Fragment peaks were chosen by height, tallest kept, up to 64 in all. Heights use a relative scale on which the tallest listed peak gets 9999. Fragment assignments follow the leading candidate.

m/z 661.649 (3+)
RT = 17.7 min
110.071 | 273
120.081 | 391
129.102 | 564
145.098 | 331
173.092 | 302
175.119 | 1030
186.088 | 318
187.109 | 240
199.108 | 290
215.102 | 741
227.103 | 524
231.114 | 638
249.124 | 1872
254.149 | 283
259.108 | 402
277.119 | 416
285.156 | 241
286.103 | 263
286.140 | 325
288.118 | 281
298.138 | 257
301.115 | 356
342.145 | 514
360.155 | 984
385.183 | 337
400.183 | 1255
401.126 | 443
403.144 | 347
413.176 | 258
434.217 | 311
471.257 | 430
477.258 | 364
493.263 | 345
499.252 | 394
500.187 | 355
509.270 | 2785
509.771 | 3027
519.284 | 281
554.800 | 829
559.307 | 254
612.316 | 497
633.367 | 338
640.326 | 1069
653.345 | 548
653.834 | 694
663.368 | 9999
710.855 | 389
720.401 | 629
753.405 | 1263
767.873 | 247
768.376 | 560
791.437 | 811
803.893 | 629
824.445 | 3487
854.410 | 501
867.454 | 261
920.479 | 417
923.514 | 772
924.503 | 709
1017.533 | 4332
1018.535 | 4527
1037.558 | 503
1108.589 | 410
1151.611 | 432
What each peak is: 120.081 = imm F | 175.119 = y1 | 249.124 = a2 | 259.108 = b2-H2O | 277.119 = b2 | 288.118 = TAD internal | 298.138 = PEA internal | 360.155 = b3-H2O | 403.144 = TADD internal | 509.270 = y10++ | 509.771 = y10++ M+1 | 633.367 = y6 | 720.401 = y7 | 767.873 = y15++ | 791.437 = y8 | 920.479 = y9 | 1017.533 = y10 | 1018.535 = y10 M+1
Matches:
- EFTADDTSVPEASSGSVKR: 0.90
Elemental formula: C82H131N23O34; Explained intensity: 40%; Backbone bonds with an ion: 8 of 18; Species: Akkermansia muciniphila; Measured neutral mass: 1981.925 Da; Order taken from the database: E1-F2, T3-A4, D5-V9, S14-K18

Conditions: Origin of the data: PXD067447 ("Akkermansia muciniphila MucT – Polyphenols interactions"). Sample from Akkermansia muciniphila ATCC BAA-835. Sample details: strain: MucT (ATCC BAA-835); material: cells; medium: basal medium; treatment: vehicle control; time: 12 h. Protein digestion was performed with trypsin. Mass spectrometer: Orbitrap Exploris 480. Fragmentation method: HCD.